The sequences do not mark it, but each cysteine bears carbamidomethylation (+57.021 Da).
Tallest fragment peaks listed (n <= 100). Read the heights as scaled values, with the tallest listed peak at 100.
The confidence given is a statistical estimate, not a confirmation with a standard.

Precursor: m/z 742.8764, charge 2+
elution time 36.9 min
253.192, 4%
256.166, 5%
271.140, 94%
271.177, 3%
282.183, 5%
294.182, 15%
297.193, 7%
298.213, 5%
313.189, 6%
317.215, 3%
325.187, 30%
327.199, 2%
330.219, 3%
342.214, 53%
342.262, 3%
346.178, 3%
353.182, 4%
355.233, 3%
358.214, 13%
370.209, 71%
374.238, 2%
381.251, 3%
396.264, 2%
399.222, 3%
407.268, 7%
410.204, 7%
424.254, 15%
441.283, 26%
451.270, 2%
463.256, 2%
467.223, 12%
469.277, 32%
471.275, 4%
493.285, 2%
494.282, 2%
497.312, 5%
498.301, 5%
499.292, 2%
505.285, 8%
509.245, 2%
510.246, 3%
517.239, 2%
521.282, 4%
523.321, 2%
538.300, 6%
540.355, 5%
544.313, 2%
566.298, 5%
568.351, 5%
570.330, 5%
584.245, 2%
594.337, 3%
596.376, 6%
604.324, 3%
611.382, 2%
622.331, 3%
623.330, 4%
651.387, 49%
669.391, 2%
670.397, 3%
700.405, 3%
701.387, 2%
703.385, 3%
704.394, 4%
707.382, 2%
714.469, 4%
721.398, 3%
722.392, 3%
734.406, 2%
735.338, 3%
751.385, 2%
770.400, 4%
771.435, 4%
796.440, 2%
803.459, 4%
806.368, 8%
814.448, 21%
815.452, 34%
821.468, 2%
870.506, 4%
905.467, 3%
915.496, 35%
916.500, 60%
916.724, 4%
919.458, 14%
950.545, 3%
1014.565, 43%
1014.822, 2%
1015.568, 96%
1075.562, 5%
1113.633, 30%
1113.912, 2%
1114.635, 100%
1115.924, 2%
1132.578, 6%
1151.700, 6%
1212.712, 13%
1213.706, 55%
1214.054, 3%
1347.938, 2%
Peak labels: 325.187 (a4); 919.458 (y9); 467.223 (b6); 806.368 (y8); 505.285 (y5); 410.204 (b5); 1132.578 (y12); 538.300 (a7); 566.298 (b7); 1075.562 (y11); 353.182 (b4); 623.330 (y13^2+); 735.338 (y7); 317.215 (y3); 374.238 (y4)
Candidates, best first:
  (-17.03)-QAGLGGVLADDMGLGK	good, 90%
PTMs: cyclisation to pyroglutamate on the N-terminus | Molecular formula: C63H105N17O22S | Precursor error: +2.8 ppm | Bond coverage: 10 of 15 | Order taken from the database: Q1-G3, L14-K16
Probable co-eluting peptide: GGGVVVVTYPFIFK/2 at m/z 741.92, with 271.140 (b4); 294.182 (y2); 370.209 (b5); 407.268 (y3); 469.277 (b6); 651.387 (y5); 669.391 (b8); 814.448 (y6); 915.496 (y7); 1014.565 (y8); 1113.633 (y9); 1212.712 (y10)

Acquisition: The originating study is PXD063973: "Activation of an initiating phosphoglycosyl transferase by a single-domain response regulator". The sample was obtained from Myxococcus xanthus DK 1622. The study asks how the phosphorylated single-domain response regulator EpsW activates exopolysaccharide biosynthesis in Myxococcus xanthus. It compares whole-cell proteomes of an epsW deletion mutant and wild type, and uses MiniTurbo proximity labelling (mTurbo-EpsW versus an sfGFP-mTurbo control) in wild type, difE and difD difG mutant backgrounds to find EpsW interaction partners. Experimental condition: strain: DK1622 background; material: cells. The protease used was trypsin. Spectra were acquired by HCD fragmentation; the instrument was Orbitrap Exploris 480.